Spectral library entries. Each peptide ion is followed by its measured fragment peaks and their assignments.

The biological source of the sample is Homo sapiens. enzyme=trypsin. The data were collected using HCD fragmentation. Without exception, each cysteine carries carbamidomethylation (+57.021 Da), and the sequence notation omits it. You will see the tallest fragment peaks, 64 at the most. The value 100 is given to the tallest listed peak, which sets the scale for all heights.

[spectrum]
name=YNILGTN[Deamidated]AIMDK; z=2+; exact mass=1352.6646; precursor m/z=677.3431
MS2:
278.115	100 [b2+],
136.077	44 [immonium Y],
850.403	31 [y8+],
233.094	27,
391.201	26 [b3+],
577.305	19 [y5+],
261.087	19 [b2-NH3+],
262.141	10 [y2+],
129.103	10 [y1-H2O+],
851.422	9,
393.182	9 [y3+],
346.178	9,
963.494	8 [y9+],
946.654	7,
1283.858	7,
597.089	6,
120.081	6,
506.273	6,
147.114	5 [y1+],
440.215	5,
175.120	5,
214.322	5,
227.174	4,
228.137	4 [internal-NI],
130.087	4 [y1-NH3+],
213.159	4,
170.061	4,
191.981	4,
187.146	4,
229.710	4,
124.495	3,
149.449	3,
114.621	3,
117.954	3
Probability correct: 0.99

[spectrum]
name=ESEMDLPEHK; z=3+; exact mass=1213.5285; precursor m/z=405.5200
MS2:
510.268	100 [y4+],
284.172	42 [y2+],
171.077	39,
126.055	36,
110.072	34 [immonium H],
201.124	33 [internal-DL-CO],
199.072	26 [b2-H2O+],
129.103	23 [y1-H2O+],
328.115	22 [b3-H2O+],
247.076	20 [internal-MD],
147.113	19 [y1+],
738.380	17 [y6+],
266.162	17 [y2-H2O+],
364.162	17 [internal-PEH],
217.082	16 [b2+],
167.082	16,
310.103	15,
623.354	15 [y5+],
358.107	14 [internal-EMD-H2O],
189.087	14 [a2+],
156.077	12,
209.092	12 [internal-PE-H2O],
382.173	11,
395.205	11 [y3-H2O+],
130.087	10 [y1-NH3+],
386.203	10,
243.080	10,
154.050	9,
492.257	9 [y4-H2O+],
604.330	8,
267.109	8 [internal-EH],
413.214	8 [y3+],
173.129	8,
181.097	8,
365.146	8,
131.071	7,
181.061	7,
869.418	7 [y7+],
175.119	6,
233.096	6,
133.086	6,
383.153	6,
130.050	6,
352.207	6,
423.199	6,
175.097	6,
185.092	6,
249.099	5 [internal-EH-H2O],
215.085	5,
229.119	5 [internal-DL],
258.146	5,
219.081	5 [internal-MD-CO],
153.066	5,
376.118	4 [internal-EMD],
120.081	4,
295.104	4,
296.127	4,
113.060	4,
141.103	4,
538.163	4,
275.172	4,
282.109	4,
227.103	4 [internal-PE],
369.178	3
Probability correct: 0.90

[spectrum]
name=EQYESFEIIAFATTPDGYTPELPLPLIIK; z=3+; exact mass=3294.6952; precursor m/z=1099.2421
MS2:
1132.733	100 [y10+],
793.554	65 [y7+],
1665.946	59 [y15+],
583.417	43 [y5+],
833.476	42 [y15++],
1233.781	35 [y11+],
120.081	34 [immonium F],
136.076	27 [immonium Y],
534.219	25 [internal-PDGYT],
1026.442	25 [b8+],
403.161	23 [b3-H2O+],
258.108	21 [b2+],
405.176	20,
227.102	20 [internal-PE],
240.098	19 [b2-H2O+],
270.108	17 [internal-PDG],
913.357	17 [b7+],
516.209	17,
293.113	16 [internal-YE],
302.150	15,
906.639	15 [y8+],
260.197	14 [y2+],
1210.562	14 [b10+],
532.204	14 [b4-H2O+],
566.870	14 [y10++],
340.186	12 [internal-PEL],
433.171	12 [internal-PDGY],
1008.428	12 [b8-H2O+],
605.785	12,
1139.526	11 [b9+],
324.228	11 [internal-LPL],
129.066	11,
570.266	11,
895.344	10 [b7-H2O+],
219.113	10 [internal-AF],
185.092	10 [internal-PD-CO],
147.113	10 [y1+],
1453.868	10 [y13+],
213.087	10 [internal-PD],
534.365	9 [internal-PLPLI],
883.999	9 [y16++],
1083.535	9,
211.144	9 [internal-LP],
474.234	9,
506.224	8,
421.171	8 [b3+],
199.107	8 [internal-TP],
373.187	8,
873.399	8,
748.292	8,
766.304	8 [b6-H2O+],
619.235	7 [b5-H2O+],
373.280	7 [y3+],
784.314	7 [b6+],
421.280	7 [internal-LPLP],
824.472	7 [y15-H2O++],
647.448	7 [internal-PLPLII],
1192.556	6 [b10-H2O+],
617.396	6 [y11++],
191.118	6 [internal-AF-CO],
102.055	6 [a1+],
550.324	6 [internal-PELPL],
364.150	6 [internal-ESF],
256.129	6
Probability correct: 0.99